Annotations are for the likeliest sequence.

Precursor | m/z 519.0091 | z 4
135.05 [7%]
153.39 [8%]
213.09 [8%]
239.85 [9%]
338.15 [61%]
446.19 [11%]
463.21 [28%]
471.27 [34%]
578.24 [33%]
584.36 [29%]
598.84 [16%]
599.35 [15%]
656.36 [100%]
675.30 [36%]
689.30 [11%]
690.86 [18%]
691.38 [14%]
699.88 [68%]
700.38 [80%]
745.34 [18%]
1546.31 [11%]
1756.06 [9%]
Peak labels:
m/z 463.21: y(3)
m/z 578.24: y(4)
m/z 675.30: y(5)
m/z 338.15: y(5)^2
m/z 745.34: y(12)^2
m/z 471.27: b(5)
m/z 584.36: b(6)
m/z 598.84: b(11)^2
m/z 656.36: b(12)^2
m/z 699.88: b(13)^2
m/z 446.19: y(3)-NH3
m/z 690.86: b(13)-H2O^2
m/z 213.09: internal PD
m/z 700.38: b(13)^2 iso1
Proposed peptide: RVTGGLLDRLDDSPDQC(+57.02)R, highly likely
PTMs: carbamidomethylation on C17 | Formula: C83H141N29O31S | Theoretical neutral mass: 2072.0069 Da | Error: +0.2 ppm | Explained intensity: 87% | Protein's organism: Homo sapiens | Neutral mass: 2072.007 Da | Residues whose order the peaks leave open: R1-G5, L7-D11, Q16-R18

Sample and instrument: The biological source of the sample is Homo sapiens. Enzyme used for proteolysis: trypsin. These are HCD spectra acquired on Orbitrap Eclipse.